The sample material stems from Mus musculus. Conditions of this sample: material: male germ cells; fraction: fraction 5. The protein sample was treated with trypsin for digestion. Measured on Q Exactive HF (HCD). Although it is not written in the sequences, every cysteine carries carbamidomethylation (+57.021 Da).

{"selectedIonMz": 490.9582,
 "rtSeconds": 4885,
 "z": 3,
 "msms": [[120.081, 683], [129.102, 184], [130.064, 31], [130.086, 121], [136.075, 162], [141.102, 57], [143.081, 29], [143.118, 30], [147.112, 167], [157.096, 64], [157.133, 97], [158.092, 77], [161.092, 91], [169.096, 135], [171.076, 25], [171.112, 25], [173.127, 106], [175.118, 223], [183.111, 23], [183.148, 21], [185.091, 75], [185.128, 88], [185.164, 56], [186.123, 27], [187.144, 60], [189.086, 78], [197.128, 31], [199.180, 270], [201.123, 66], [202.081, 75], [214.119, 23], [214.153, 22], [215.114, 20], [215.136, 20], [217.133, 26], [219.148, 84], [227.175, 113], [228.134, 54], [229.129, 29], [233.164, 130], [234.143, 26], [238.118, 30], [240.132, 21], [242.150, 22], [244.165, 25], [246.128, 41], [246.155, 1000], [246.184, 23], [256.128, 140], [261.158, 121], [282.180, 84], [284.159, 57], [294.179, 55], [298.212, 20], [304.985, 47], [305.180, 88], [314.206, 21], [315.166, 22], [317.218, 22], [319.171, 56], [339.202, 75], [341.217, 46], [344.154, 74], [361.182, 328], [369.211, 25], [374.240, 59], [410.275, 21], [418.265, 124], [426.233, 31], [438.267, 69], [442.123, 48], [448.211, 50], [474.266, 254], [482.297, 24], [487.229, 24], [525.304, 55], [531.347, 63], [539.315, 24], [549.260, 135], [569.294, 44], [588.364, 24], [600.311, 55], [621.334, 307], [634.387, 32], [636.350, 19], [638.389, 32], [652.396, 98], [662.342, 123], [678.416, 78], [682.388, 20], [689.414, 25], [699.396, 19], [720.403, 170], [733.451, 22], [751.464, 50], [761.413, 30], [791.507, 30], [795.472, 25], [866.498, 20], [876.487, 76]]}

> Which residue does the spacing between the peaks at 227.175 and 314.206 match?
Measured gap 87.031 versus residue mass 87.032: a match to serine (S).

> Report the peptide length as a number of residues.
14 residues long.

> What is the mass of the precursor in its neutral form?
The expression (m/z − 1.00728) × 3 evaluates to 1469.853 Da.

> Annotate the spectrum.
imm(F) 120.08, int(GV-28) 129.10, int(PA-28) 141.10, int(LG-28) 143.12, int(GV) 157.10, int(AL-28) 157.13, y1-17 158.09, int(PA) 169.10, int(LG) 171.11, int(LS-28) 173.13, y1 175.12, int(LS-18) 183.11, int(SP) 185.09, int(AL) 185.13, a2 199.18, int(LS) 201.12, b2 227.18, y2-17 229.13, int(FL-28) 233.16, int(SPA-18) 238.12, int(ALG) 242.15, y2 246.16, int(SPA) 256.13, int(FL) 261.16, int(PAL) 282.18, b3 314.21, int(PALG) 339.20, int(ALGV) 341.22, y3-17 344.15, y3 361.18, int(LSPA) 369.21, int(PALGV) 438.27, y4 474.27, b5 482.30, y5 621.33, b7-18 634.39, b7 652.40, y6 720.40, b8-18 733.45, b8 751.46, y8 876.49

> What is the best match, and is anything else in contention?
  LLSPALGVVFLN(deam)AR - high

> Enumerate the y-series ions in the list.
y1, y2, y3, y4, y5, y6 and y8.

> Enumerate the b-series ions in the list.
b2, b3, b5, b7 and b8.